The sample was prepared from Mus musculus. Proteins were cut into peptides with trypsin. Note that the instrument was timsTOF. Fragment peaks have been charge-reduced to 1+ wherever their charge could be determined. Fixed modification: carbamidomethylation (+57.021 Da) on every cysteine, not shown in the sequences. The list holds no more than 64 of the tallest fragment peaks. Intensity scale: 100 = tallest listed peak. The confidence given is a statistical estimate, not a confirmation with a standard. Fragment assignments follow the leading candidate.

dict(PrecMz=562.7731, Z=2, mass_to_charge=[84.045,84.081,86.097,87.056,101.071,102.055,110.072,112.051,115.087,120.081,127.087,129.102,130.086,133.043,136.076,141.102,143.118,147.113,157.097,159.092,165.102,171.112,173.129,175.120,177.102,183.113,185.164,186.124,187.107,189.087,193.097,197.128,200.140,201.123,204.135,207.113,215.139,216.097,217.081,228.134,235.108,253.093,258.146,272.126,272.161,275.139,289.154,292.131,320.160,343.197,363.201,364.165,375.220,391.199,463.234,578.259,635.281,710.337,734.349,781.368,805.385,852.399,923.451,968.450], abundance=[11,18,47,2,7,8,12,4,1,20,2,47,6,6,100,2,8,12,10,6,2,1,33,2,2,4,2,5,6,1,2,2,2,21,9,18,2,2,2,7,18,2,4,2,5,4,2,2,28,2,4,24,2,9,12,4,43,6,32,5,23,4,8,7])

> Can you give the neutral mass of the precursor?
Subtract 1.00728 from the m/z and multiply the result by 2: 1123.532 Da.

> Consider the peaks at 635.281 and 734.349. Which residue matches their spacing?
The match is valine (V): gap 99.068, residue mass 99.068.

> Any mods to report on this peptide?
No, there is none to report.

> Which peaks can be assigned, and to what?
147.113 = y1, 204.135 = y2, 364.165 = y3, 463.234 = y4, 578.259 = y5, 635.281 = y6, 734.349 = y7, 805.385 = y8, 968.450 = y9, 157.097 = b2, 320.160 = b3, 391.199 = b4, 130.086 = y1-NH3, 186.124 = y2-H2O, 187.107 = y2-NH3, 129.102 = a2, 363.201 = a4, 143.118 = internal AV-CO, 171.112 = internal AV, 207.113 = internal YA-CO, 228.134 = internal AVG, 235.108 = internal YA, 272.126 = internal VGD, 84.081 = immonium K-NH3, 133.043 = immonium C(cam), 136.076 = immonium Y

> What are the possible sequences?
{"GVYAVGDVCGK": "99%"}

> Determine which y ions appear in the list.
y1, y2, y3, y4, y5, y6, y7, y8 and y9.

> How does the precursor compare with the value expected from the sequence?
The calculated m/z equals 562.7739; accordingly, the error equals -1.4 ppm.